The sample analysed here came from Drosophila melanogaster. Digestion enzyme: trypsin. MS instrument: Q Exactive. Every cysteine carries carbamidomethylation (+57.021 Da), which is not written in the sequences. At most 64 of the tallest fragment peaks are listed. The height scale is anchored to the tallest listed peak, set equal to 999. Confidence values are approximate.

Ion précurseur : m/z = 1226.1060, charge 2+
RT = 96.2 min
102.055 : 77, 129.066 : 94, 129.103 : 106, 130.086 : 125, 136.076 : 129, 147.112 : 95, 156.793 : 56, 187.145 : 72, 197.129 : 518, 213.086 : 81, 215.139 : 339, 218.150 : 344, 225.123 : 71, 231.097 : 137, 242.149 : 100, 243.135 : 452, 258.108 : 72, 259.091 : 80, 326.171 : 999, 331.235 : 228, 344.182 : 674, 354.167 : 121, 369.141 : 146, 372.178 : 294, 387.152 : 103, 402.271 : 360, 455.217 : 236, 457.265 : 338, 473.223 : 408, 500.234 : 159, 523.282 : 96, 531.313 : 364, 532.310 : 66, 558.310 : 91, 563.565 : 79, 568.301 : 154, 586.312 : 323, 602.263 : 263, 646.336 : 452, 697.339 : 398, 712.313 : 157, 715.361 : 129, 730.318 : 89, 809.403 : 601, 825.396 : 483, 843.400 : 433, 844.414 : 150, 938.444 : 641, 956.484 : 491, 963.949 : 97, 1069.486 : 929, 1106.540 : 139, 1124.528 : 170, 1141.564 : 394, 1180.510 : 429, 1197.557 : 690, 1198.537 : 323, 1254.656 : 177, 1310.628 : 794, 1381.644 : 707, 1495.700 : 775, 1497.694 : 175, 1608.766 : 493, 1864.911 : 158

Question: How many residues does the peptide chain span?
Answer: Length: 21 residues.

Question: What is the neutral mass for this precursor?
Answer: 2450.197 Da, obtained as 2 × (m/z − 1.00728).

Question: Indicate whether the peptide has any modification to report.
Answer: None to report.

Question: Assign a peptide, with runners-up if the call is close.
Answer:
  LTELEEQLNALQMEYDEALAK: secure

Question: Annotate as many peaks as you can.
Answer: 147.112 = y1 +K, 218.150 = y2 +A, 331.235 = y3 +L, 402.271 = y4 +A, 531.313 = y5 +E, 646.336 = y6 +D, 809.403 = y7 +Y, 938.444 = y8 +E, 1069.486 = y9 +M, 1197.557 = y10 +Q, 1310.628 = y11 +L, 1495.700 = y13 +NA, 215.139 = b2 +LT, 344.182 = b3 +E, 457.265 = b4 +L, 586.312 = b5 +E, 715.361 = b6 +E, 843.400 = b7 +Q, 956.484 = b8 +L, 1141.564 = b10 +NA, 1254.656 = b11 +L, 129.103 = y1-18, 130.086 = y1-17, 1180.510 = y10-17, 197.129 = b2-18, 326.171 = b3-18, 568.301 = b5-18, 697.339 = b6-18, 825.396 = b7-18, 187.145 = a2, 558.310 = a5, 213.086 = int TE-18, 225.123 = int EL-18, 231.097 = int TE, 242.149 = int QL, 243.135 = int EL, 258.108 = int EQ, 259.091 = int EE, 354.167 = int ELE-18, 369.141 = int EEQ-18, 372.178 = int ELE, 387.152 = int EEQ, 473.223 = int TELE, 500.234 = int LEEQ, 102.055 = imm(E), 136.076 = imm(Y)

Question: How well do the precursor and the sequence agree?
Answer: Taking 1226.1016 as the calculated m/z, the error equals +3.6 ppm.